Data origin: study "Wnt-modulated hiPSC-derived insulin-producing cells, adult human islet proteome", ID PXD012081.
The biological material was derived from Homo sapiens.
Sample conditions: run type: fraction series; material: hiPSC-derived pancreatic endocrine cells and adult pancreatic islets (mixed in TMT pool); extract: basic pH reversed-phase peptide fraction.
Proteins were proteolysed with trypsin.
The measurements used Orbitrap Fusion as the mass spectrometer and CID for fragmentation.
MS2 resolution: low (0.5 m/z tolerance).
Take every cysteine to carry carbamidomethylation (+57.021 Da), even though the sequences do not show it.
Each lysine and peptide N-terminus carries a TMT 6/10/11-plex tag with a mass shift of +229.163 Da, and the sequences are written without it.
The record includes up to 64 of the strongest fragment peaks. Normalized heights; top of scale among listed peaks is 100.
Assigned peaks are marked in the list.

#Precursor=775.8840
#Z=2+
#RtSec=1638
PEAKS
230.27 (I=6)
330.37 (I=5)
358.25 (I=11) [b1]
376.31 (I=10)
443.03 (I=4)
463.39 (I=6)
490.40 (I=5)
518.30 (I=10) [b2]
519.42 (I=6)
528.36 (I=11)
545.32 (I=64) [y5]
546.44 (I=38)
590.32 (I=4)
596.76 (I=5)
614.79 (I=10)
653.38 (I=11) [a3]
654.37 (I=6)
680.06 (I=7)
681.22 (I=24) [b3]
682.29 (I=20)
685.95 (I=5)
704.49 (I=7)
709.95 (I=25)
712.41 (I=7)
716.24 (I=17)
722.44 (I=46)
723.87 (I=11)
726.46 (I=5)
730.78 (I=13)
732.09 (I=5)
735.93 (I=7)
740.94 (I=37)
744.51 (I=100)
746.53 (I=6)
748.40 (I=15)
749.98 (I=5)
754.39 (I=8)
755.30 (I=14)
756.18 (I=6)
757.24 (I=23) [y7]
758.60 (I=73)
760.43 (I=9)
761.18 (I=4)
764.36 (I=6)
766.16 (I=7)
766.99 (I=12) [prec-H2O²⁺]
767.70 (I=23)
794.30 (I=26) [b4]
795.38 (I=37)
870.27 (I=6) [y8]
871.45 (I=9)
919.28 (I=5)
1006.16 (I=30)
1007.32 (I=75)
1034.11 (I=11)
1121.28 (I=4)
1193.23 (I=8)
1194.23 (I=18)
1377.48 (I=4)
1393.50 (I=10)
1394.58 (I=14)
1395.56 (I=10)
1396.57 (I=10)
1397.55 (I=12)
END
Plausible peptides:
* QCYLPDNAQGR (prob. 0.99)
PTMs: only the fixed ones; Formula: C62[13C]4H104N19[15N]O21S; Share of listed intensity explained: 18%; Cleavages seen: 5 of 10; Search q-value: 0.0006; Organism: Homo sapiens; Order not fixed by the main ion series: P5-D6, N7-R11